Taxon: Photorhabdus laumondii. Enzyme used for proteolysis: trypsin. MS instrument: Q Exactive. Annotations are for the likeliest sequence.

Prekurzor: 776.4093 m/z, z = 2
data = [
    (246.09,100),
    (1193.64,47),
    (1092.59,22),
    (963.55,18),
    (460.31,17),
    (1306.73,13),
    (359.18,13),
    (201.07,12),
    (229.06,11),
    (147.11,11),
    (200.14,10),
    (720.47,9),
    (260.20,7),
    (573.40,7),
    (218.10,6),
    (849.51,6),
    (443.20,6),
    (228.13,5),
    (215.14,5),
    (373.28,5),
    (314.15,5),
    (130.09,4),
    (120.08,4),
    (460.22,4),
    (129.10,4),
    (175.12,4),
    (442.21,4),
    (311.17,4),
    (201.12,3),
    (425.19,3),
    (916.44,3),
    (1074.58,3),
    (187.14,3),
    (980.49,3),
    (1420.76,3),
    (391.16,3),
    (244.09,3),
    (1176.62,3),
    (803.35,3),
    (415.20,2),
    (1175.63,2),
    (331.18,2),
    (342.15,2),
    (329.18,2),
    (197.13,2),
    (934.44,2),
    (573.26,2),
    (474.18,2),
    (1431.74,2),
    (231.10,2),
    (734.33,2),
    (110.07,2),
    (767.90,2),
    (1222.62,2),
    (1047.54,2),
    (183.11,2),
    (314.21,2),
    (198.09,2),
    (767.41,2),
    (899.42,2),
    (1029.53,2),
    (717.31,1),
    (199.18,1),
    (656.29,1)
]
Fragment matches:
y1: 147.11
y2: 260.20
y3: 373.28
y4: 460.31
y5: 573.40
y6: 720.47
y7: 849.51
y8: 963.55
y9: 1092.59
y10: 1193.64
y11: 1306.73
y12: 1420.76
b2: 246.09
b3: 359.18
b4: 460.22
y1-H2O: 129.10
y1-NH3: 130.09
y9-H2O: 1074.58
y10-H2O: 1175.63
y10-NH3: 1176.62
b2-NH3: 229.06
b3-NH3: 342.15
b4-H2O: 442.21
b4-NH3: 443.20
a2: 218.10
a3: 331.18
prec-H2O 2+: 767.41
internal LS-H2O: 183.11
internal IT-CO: 187.14
internal IT-H2O: 197.13
internal NI-CO: 200.14
internal LS: 201.12
internal IT: 215.14
internal NI: 228.13
internal TE: 231.10
internal EN: 244.09
internal NIT-H2O: 311.17
internal LSL: 314.21
internal NIT: 329.18
internal NEF: 391.16
internal TENE: 474.18
imm(F): 120.08
prec-H2O 2+ isotope: 767.90
Candidates, best first:
  MNITENEFLSLIK [99%]
PTMs: none
Formula: C69H114N16O22S
Theoretical neutral mass: 1550.8014 Da
Precursor mass error: +1.7 ppm
Intensity explained: 87%
Protein: Bacteriocin immunity protein (GPY51_16180, A0A6L9JRJ9)
Protein positions: 6-18
Neutral mass: 1550.804 Da
Termini: one end was not made by the enzyme